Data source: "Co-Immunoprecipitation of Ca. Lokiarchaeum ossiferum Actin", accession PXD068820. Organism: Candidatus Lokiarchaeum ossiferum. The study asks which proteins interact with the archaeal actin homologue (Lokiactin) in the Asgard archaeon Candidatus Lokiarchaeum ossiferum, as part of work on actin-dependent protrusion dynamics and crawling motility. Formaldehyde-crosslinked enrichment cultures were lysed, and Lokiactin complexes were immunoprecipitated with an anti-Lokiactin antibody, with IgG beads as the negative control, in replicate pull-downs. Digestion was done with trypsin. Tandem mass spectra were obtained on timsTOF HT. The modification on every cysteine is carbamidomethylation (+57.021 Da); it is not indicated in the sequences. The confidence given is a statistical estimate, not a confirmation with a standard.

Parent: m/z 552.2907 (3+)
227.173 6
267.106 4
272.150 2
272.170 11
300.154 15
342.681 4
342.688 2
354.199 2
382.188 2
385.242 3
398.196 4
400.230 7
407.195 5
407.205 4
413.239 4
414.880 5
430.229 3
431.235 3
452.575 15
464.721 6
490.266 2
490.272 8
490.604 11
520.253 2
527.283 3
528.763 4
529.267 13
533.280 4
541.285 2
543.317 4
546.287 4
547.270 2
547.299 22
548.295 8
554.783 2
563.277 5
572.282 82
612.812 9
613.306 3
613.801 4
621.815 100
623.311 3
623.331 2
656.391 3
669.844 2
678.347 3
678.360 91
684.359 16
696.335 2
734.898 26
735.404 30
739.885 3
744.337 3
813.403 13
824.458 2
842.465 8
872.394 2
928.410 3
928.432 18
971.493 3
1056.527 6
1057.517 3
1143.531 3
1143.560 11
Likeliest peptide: GEIIVSKDEHFQPR (almost certain)
PTMs: none
Molecular formula: C73H115N21O23
Calculated mass: 1653.8475 Da
Intensity explained: 84%
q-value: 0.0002
From protein: 3-ketoacyl-CoA thiolase (NEF87_001581, A0ABY6HP46)
Peak assignments: int II at 227.173, int EH at 267.106, y2 at 272.170, b3 at 300.154, y5++ at 342.681, a4 at 385.242, y6-H2O++ at 398.196, y3 at 400.230, y6++ at 407.205, b4 at 413.239, int VSKD at 430.229, y11+++ at 452.575, y7++ at 464.721, y12+++ at 490.266, y8-NH3++ at 520.253, y8++ at 528.763, y13+++ at 533.280, precursor-H2O+++ at 546.287, y4 at 547.299, b10++ at 554.783, y9-H2O++ at 563.277, y9++ at 572.282, y10-H2O++ at 612.812, y10-NH3++ at 613.306, y10++ at 621.815, y11-NH3++ at 669.844, y11++ at 678.360, y5 at 684.359, y12++ at 734.898, y12++ iso1 at 735.404, y6 at 813.403, b8-H2O at 824.458, b8 at 842.465, y7 at 928.432, b9 at 971.493, y8 at 1056.527, y9 at 1143.560